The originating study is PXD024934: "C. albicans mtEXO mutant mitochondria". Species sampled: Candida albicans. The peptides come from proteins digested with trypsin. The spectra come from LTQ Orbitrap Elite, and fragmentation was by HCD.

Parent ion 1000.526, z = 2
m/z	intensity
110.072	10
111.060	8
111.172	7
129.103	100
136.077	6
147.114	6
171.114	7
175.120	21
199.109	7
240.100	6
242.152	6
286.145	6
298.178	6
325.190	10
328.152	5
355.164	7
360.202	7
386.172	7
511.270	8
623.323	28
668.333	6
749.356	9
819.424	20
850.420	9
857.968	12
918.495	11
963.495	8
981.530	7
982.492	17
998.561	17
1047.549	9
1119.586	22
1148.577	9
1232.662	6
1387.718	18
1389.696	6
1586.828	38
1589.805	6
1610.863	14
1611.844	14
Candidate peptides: {"DGIKPEQIGVITPYEGQR": 0.90}
Mods: none
Formula: C88H142N24O29
Explained intensity: 29%
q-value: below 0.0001
From protein: ATP-dependent RNA helicase (NAM7, Q5A507)
Order taken from the database: D1-I3, P5-Q7, G9-V10, P13-E15, G16-Q17
What each peak is: 136.077: immonium Y, 175.120: y_1, 286.145: b_3, 355.164: int PEQ, 360.202: y_3, 749.356: y_6, 850.420: y_7, 857.968: y_15 2+, 963.495: y_8, 1119.586: y_10, 1232.662: y_11, 1586.828: y_14